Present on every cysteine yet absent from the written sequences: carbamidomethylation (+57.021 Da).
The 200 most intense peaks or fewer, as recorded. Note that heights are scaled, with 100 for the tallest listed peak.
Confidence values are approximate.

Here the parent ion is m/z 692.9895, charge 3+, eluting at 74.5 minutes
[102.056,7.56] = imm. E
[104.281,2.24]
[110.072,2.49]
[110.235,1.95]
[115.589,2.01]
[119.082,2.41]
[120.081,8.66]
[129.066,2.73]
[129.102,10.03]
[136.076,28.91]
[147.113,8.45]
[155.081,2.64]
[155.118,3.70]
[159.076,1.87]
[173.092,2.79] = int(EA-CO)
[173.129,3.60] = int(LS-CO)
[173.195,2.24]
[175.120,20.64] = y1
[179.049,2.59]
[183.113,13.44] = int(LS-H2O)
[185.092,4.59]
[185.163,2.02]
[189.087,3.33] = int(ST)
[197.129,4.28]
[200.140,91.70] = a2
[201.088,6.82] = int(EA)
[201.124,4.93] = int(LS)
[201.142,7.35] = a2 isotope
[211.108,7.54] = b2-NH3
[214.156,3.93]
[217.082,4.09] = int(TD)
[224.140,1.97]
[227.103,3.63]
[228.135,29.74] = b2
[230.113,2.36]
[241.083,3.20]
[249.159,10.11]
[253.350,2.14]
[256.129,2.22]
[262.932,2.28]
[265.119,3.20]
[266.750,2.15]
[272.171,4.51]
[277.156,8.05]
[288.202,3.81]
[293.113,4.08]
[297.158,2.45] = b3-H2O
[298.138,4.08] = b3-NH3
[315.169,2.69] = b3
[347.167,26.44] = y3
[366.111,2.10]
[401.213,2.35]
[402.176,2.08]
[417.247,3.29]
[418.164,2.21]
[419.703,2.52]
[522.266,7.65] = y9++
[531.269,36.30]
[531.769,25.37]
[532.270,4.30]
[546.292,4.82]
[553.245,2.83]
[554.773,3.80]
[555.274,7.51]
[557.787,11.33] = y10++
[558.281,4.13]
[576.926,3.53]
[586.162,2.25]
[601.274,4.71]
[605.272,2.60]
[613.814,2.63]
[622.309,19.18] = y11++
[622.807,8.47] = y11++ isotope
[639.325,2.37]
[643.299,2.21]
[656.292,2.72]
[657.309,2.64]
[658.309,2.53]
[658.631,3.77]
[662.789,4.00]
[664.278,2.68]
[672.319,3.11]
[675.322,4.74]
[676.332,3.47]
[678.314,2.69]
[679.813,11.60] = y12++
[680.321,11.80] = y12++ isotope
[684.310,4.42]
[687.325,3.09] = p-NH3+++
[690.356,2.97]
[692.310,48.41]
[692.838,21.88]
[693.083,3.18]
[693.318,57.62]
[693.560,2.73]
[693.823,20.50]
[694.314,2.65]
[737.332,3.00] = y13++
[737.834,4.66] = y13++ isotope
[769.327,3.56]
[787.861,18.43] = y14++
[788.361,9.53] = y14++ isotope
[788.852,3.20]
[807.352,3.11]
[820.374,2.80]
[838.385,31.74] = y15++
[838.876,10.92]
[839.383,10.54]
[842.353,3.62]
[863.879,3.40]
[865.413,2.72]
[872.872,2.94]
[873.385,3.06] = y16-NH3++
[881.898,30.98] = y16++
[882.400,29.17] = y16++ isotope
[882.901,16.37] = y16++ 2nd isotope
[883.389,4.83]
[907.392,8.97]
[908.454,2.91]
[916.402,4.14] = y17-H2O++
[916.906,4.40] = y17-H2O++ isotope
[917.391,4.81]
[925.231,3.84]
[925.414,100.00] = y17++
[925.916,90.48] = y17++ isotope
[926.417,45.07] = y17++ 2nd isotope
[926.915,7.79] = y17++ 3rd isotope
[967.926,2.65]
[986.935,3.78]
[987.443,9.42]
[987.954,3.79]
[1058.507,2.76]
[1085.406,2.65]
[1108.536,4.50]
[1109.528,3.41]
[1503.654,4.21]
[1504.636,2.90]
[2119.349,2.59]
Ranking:
- NLSSTTDDEAPRLSQN(+0.98)GDR	highly likely
Chemical formula: C81H133N27O37
Share of listed intensity explained: 55%
From protein: Ladinin-1 (LAD1, O00515)
Protein positions: 36-54
Taxon: Homo sapiens
Precursor neutral mass: 2075.947 Da

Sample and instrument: Sample origin: Homo sapiens. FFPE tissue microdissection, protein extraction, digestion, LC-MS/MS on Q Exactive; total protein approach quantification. Sample conditions: material: colorectal tissue, microdissected cells (FFPE); clinical group: adenoma. Digestion enzyme: trypsin. How were the ions fragmented? By HCD.